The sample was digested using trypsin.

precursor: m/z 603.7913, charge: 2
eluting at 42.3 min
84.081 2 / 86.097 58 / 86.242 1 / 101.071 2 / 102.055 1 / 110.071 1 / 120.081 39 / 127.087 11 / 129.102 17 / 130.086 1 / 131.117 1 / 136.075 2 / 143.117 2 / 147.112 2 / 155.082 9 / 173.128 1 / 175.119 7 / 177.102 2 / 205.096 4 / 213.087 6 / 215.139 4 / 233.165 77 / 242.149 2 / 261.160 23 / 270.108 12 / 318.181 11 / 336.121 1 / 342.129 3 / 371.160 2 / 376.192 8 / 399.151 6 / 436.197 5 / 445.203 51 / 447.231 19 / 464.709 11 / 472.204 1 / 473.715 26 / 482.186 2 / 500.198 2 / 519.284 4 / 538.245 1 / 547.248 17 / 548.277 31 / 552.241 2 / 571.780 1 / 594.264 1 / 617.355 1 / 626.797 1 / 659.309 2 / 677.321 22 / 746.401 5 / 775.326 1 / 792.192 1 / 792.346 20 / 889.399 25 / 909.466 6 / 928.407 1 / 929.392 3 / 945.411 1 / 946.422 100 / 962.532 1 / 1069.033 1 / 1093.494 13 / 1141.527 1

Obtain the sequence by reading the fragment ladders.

In neutral form, the 2+ precursor at m/z 603.7913 has a mass of 1205.568 Da.

y ladder, read from the C-terminal end, beginning with water plus a proton (19.018):
y1 175.119: +156.101 = R
y3 376.192: +201.073 = a gap consistent with N + S
y4 447.231: +71.039 = A
y5 548.277: +101.046 = T
y6 677.321: +129.044 = E
y7 792.346: +115.025 = D
y8 889.399: +97.053 = P
y9 946.422: +57.023 = G
y10 1093.494: +147.072 = F
From: last y ion; to: whole peptide (MH+); difference: 113.08 = L/I

b series, N-terminal residue first, counted from a proton (1.007):
b2 261.160: +260.153 = a gap consistent with F + L/I
b3 318.181: +57.021 = G
b 659.309: +341.128 = residues not identified by this step

Combined: LFGPDETA<201.073>R. These steps give only the mass of each gap. Read L as L or I.

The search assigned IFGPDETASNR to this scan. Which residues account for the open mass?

201.073 Da is SN, whose residues add up to 201.075.
Total: 1205.568 Da calculated, 1205.568 Da from the precursor.

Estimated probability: 99%
Identified fragments:
imm(L/I)	86.097
imm(E)	102.055
imm(F)	120.081
int. GP-CO	127.087
int. GP	155.082
y1+	175.119
int. FG-CO	177.102
int. FG	205.096
int. PD	213.087
a2+	233.165
b2+	261.160
int. GPD	270.108
b3+	318.181
int. PDE	342.129
y3+	376.192
int. GPDE	399.151
y8-H2O++	436.197
y8++	445.203
y4+	447.231
y9-H2O++	464.709
y9++	473.715
y10-H2O++	538.245
y10++	547.248
y5+	548.277
b6+	659.309
y6+	677.321
y7-NH3+	775.326
y7+	792.346
y8+	889.399
y9-H2O+	928.407
y9-NH3+	929.392
y9+	946.422
y10+	1093.494